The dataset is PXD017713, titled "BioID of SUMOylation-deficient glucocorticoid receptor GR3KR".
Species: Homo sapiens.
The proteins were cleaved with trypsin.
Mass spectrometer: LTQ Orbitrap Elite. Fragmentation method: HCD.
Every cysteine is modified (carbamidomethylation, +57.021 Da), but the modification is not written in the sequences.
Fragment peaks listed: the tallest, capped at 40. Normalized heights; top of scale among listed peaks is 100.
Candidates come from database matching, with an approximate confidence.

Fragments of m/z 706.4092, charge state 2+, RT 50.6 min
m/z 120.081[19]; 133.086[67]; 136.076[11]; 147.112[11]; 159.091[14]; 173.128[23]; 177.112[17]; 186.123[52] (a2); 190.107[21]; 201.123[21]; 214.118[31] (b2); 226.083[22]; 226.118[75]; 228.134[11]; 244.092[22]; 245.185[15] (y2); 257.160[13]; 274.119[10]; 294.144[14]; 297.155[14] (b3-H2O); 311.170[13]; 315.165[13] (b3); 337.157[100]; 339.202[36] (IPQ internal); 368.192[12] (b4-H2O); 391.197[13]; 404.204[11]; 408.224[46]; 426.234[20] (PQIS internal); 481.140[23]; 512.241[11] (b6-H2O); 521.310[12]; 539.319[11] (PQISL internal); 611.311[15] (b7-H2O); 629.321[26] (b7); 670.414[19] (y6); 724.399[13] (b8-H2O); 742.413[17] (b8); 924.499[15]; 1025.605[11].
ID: NVTASGVIPQISLI [fairly confident, 90%]
Modifications: none | Intensity explained: 33% | Cleavages seen: 5 of 13 | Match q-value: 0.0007 | Protein: Propionyl-CoA carboxylase beta chain, mitochondrial (PCCB, P05166) | Observed mass: 1410.804 Da | Cleavage: one end was not made by the enzyme | Order not shown by the fragments: N1-V2, A4-V7, P9-S12